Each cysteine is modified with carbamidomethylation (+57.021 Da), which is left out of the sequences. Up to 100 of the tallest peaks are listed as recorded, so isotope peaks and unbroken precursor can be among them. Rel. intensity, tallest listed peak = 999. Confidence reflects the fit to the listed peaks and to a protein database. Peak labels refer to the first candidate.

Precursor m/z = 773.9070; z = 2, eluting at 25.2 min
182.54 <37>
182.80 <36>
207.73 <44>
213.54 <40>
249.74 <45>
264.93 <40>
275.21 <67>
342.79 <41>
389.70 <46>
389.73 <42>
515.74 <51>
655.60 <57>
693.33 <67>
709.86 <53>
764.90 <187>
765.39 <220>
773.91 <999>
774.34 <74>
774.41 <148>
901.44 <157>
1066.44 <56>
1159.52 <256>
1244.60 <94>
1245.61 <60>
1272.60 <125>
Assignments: 275.21 is y2; 515.74 is b9++; 764.90 is p-H2O++; 765.39 is p-NH3++; 773.91 is p++; 774.41 is p++ isotope; 901.44 is b8; 1159.52 is b10; 1244.60 is a11; 1245.61 is a11 isotope; 1272.60 is b11
Putative peptide: QRDTTALDEELKK - 0.90
Modifications: none
Theoretical neutral mass: 1545.7999 Da
Precursor mass error: -0.3 ppm
Share of listed intensity explained: 78%
Bonds covered: 4 of 12
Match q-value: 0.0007
Taxon: Chaetomium thermophilum
Order not fixed by the main ion series: Q1-D8

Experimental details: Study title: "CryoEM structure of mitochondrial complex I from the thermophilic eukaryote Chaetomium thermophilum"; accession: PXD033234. The sample was prepared from Thermochaetoides thermophila. Digestion was done with trypsin. The spectra come from Orbitrap Fusion Lumos, and fragmentation was by HCD.